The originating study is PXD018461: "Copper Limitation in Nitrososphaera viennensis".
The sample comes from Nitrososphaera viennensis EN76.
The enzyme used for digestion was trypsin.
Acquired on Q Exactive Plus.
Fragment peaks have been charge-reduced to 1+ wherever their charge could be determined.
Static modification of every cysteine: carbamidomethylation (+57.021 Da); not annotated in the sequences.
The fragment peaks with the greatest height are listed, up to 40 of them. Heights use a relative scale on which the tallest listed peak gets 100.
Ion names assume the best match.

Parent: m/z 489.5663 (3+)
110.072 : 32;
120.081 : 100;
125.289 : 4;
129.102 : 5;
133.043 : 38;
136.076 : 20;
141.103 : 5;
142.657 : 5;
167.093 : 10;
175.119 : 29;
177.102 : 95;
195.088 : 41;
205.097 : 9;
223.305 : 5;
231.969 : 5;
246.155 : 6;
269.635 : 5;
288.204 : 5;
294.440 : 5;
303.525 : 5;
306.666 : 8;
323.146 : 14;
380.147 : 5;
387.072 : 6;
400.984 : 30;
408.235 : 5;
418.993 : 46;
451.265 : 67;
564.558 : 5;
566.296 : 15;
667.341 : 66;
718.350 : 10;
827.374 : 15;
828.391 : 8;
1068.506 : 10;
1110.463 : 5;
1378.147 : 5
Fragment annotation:
* 175.12 = y1 +R
* 288.20 = y2 +L
* 451.27 = y3 +Y
* 566.30 = y4 +D
* 667.34 = y5 +T
* 827.37 = y6 +C
* 1068.51 = y8 +QI
* 205.10 = b2 +GF
* 177.10 = a2
* 167.09 = internal GH-28
* 195.09 = internal GH
* 323.15 = internal GHQ
* 380.15 = internal TDY
* 110.07 = imm(H)
* 120.08 = imm(F)
* 133.04 = imm(C(cam))
* 136.08 = imm(Y)
Rank 1: GFGHQICTDYLR
Assignment confidence: 0.99
Mods: only the fixed ones
Molecular formula: C64H95N19O19S
Theoretical neutral mass: 1465.6772 Da
Cleavages seen: 8 of 11
Source protein: tRNA-splicing ligase RtcB (rtcB, A0A060HJR9)